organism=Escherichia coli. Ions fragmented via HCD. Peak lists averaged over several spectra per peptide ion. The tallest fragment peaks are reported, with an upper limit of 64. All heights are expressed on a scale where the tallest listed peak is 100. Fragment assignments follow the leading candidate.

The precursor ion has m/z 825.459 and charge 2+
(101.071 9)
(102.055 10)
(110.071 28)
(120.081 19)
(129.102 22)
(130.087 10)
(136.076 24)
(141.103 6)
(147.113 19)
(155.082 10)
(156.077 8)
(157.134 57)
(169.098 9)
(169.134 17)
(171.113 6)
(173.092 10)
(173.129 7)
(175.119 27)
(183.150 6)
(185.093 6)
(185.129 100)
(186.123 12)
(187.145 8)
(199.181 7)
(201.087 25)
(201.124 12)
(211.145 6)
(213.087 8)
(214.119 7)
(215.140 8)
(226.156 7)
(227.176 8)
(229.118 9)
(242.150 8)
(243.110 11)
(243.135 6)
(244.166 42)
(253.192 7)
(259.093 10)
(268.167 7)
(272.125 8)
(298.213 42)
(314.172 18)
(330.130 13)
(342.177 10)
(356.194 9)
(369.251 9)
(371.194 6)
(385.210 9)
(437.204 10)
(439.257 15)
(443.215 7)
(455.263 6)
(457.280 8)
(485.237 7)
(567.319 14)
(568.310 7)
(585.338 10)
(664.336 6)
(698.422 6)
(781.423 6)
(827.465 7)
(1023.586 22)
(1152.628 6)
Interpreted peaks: imm. Q = 101.07; imm. E = 102.06; y1-H2O = 129.10; y1-NH3 = 130.09; y1 = 147.11; a2 = 157.13; int. AE-CO = 173.09; b2 = 185.13; int. NV-CO = 186.12; int. LL-CO = 199.18; int. AE = 201.09; int. VE-CO = 201.12; int. NV = 214.12; int. EI-CO = 215.14; y2-H2O = 226.16; int. LL = 227.18; int. VE = 229.12; int. IQ = 242.15; int. QN = 243.11; int. EI = 243.14; y2 = 244.17; int. EE = 259.09; b3 = 298.21; int. LAE = 314.17; int. AEE = 330.13; int. QNV = 342.18; int. IQN = 356.19; b4 = 369.25; int. EIQ = 371.19; int. PVEI = 439.26; int. LAEE = 443.22; int. IQNV = 455.26; y4 = 457.28; int. EIQN = 485.24; int. PVEIQ = 567.32; y5-NH3 = 568.31; y5 = 585.34; y6 = 698.42; y14-NH3++ = 781.42; y7 = 827.47; y9 = 1023.59; y10 = 1152.63
Call: ALLAEEPVEIQNVPK
ID confidence: secure
PTMs: none
Formula: C74H124N18O24
Calculated mass: 1648.9036 Da
Intensity explained: 73%
Cleavages seen: 11 of 14
Protein's organism: Escherichia coli
Order not fixed by the main ion series: A1-L2, P7-V8, N12-V13